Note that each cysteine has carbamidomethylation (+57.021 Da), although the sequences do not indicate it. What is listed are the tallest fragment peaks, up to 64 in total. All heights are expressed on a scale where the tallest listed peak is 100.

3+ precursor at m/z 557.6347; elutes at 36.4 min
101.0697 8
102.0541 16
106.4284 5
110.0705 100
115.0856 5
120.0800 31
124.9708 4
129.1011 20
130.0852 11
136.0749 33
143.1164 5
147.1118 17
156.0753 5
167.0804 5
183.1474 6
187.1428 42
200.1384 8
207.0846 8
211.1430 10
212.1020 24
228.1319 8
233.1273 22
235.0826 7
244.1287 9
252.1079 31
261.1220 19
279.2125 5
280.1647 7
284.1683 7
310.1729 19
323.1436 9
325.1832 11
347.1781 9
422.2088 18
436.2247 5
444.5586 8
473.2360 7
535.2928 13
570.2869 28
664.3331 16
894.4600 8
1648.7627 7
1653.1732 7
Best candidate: HNLGLELPNLPYYK, confident
PTMs: none; Formula: C79H119N19O21; Monoisotopic mass: 1669.8828 Da; Error: -0.3 ppm; Backbone bonds with an ion: 9 of 13; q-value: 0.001; Observed mass: 1669.882 Da
Peaks accounted for: E immonium 102.05, H immonium 110.07, y1-18 129.10, y1-17 130.09, Y immonium 136.07, y1 147.11, LP-28 internal 183.15, NL-28 internal 200.14, LP internal 211.14, PN internal 212.10, NL internal 228.13, PY-28 internal 233.13, b2-17 235.08, b2 252.11, PY internal 261.12, y2 310.17, LPN internal 325.18, b3-18 347.18, b4 422.21, y3 473.24, b5 535.29, y4 570.29, b6 664.33, y7 894.46

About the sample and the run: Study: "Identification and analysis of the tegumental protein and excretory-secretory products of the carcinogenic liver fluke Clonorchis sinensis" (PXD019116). Species in the dataset: Rattus norvegicus and Clonorchis sinensis. The sample: time: adult stage. The digesting enzyme was trypsin. For these measurements the instrument was LTQ Orbitrap Elite.